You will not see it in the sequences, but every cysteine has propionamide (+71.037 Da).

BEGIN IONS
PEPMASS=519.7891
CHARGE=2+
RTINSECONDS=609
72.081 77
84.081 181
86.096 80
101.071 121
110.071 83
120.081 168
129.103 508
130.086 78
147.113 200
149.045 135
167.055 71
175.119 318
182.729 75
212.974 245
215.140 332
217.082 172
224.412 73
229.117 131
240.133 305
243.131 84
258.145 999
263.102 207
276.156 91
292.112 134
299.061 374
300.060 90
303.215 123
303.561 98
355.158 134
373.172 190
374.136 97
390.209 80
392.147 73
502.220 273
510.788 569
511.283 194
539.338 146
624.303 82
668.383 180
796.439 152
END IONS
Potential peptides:
* EIQEHVKR 50%
* ELQEHVKR 50%
The sequence fits with Ile and with Leu.
Assignments for the leading candidate:
175.12  y1
303.22  y2
539.34  y4
668.38  y5
796.44  y6
243.13  b2
390.21  y6-NH3^2
215.14  a2
510.79  p-H2O^2
72.08  immonium V
84.08  immonium K-NH3
86.10  immonium L/I
101.07  immonium Q
110.07  immonium H

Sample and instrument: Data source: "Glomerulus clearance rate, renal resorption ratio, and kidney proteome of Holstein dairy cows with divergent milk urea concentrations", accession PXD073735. The sample derives from Bos taurus. The sample: strain: German Holstein; material: kidney cortex and medulla; medium: total mixed ration, 15% crude protein. Proteins were cut into peptides with trypsin. These spectra were measured on Q Exactive HF.